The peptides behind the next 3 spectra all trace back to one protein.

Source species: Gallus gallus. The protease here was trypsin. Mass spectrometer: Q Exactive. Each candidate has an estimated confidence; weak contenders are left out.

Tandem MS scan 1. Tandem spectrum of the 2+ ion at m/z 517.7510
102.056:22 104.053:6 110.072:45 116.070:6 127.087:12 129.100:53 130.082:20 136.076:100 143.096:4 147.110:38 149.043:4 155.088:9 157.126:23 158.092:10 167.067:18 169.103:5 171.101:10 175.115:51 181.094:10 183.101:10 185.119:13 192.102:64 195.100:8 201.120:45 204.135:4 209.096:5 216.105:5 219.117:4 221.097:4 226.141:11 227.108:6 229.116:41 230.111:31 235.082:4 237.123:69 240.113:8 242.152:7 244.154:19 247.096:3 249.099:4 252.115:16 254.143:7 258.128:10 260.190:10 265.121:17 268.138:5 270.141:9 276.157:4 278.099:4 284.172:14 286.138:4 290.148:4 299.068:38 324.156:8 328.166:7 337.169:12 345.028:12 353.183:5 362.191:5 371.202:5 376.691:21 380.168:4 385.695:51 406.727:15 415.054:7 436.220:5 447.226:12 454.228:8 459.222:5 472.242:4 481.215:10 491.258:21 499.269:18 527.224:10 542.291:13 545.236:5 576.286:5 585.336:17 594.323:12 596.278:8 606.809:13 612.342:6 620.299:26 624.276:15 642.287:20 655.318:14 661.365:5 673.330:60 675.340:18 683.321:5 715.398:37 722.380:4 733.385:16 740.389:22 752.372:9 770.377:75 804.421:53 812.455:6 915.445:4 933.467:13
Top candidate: YTPPEYHK [99%]
Labelled peaks: 147.11 (y1); 284.17 (y2); 447.23 (y3); 576.29 (y4); 673.33 (y5); 337.17 (y5++); 770.38 (y6); 385.70 (y6++); 436.22 (y7++); 265.12 (b2); 459.22 (b4); 655.32 (y5-H2O); 328.17 (y5-H2O++); 752.37 (y6-H2O); 376.69 (y6-H2O++); 237.12 (a2); 324.16 (internal PPE); 527.22 (internal PEYH); 624.28 (internal PPEYH); 102.06 (E immonium); 110.07 (H immonium); 136.08 (Y immonium)

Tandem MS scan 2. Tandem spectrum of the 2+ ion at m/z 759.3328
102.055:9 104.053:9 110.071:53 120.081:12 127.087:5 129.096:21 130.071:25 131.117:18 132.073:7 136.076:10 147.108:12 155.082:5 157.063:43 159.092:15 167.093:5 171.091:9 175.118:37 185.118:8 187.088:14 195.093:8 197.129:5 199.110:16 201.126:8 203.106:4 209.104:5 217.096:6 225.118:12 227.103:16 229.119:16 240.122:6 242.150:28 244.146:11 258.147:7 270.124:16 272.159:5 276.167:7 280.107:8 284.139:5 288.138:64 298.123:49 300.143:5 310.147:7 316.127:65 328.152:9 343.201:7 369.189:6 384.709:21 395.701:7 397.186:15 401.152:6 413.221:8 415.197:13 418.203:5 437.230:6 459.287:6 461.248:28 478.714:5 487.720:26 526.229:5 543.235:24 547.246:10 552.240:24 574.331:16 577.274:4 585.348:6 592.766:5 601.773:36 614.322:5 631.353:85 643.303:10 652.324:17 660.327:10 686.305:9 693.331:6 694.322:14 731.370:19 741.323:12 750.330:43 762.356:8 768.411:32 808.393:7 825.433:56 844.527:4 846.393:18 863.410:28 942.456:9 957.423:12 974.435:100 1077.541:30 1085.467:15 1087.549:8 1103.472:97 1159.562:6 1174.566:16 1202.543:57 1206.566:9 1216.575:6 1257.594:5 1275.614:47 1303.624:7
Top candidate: EWVEC[+45.9877]GHGLGQTR [99%]
Labelled peaks: 175.12 (y1); 276.17 (y2); 461.25 (y4); 574.33 (y5); 631.35 (y6); 768.41 (y7); 384.71 (y7++); 825.43 (y8); 413.22 (y8++); 974.44 (y9); 487.72 (y9++); 1103.47 (y10); 552.24 (y10++); 1202.54 (y11); 601.77 (y11++); 316.13 (b2); 415.20 (b3); 614.32 (y6-NH3); 478.71 (y9-H2O++); 1085.47 (y10-H2O); 543.24 (y10-H2O++); 592.77 (y11-H2O++); 686.31 (y12-NH3++); 397.19 (b3-H2O); 526.23 (b4-H2O); 102.06 (a1); 288.14 (a2); 750.33 (precursor-H2O++); 229.12 (internal VE); 110.07 (H immonium); 159.09 (W immonium)

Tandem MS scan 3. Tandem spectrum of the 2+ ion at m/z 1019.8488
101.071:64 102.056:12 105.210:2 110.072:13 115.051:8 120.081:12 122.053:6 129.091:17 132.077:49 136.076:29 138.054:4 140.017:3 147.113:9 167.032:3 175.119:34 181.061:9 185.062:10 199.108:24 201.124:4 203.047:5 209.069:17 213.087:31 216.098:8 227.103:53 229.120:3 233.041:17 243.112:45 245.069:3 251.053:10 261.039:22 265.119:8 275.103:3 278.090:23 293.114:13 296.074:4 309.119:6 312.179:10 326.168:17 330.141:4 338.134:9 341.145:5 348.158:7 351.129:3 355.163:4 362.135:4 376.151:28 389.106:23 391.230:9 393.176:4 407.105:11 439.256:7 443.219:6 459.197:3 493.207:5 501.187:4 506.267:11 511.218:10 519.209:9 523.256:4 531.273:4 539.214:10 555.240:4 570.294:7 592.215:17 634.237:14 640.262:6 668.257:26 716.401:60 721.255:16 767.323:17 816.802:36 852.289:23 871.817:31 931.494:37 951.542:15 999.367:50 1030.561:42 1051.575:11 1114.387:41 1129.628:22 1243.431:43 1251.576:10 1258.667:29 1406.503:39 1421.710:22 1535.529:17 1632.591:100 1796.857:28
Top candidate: EC[+45.9877]QPEYEDFMEC[+45.9877]MHR [99%]
Labelled peaks: 175.12 (y1); 312.18 (y2); 443.22 (y3); 592.22 (y4); 721.26 (y5); 852.29 (y6); 999.37 (y7); 1114.39 (y8); 1243.43 (y9); 1406.50 (y10); 1535.53 (y11); 1632.59 (y12); 816.80 (y12++); 407.11 (b3); 871.82 (y13-H2O++); 261.04 (b2-H2O); 102.06 (a1); 251.05 (a2); 355.16 (internal QPE); 519.21 (internal PEYE); 634.24 (internal PEYED); 101.07 (Q immonium); 110.07 (H immonium); 120.08 (F immonium); 136.08 (Y immonium)
Further peaks fit a co-eluting peptide: NQPDYYEVVSQPIDLMK [z=2] - 147.11 (y1); 506.27 (y4); 716.40 (y6); 931.49 (y8); 1030.56 (y9); 1129.63 (y10); 1258.67 (y11)

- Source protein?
  NADH dehydrogenase [ubiquinone] iron-sulfur protein 5 (NDUFS5, A0A8V0Z382).

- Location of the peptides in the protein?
  EWVECGHGLGQTR (39-51), ECQPEYEDFMECMHR (55-69), YTPPEYHK (92-99).

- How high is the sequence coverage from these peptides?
  32% of the sequence (36 out of 113 residues).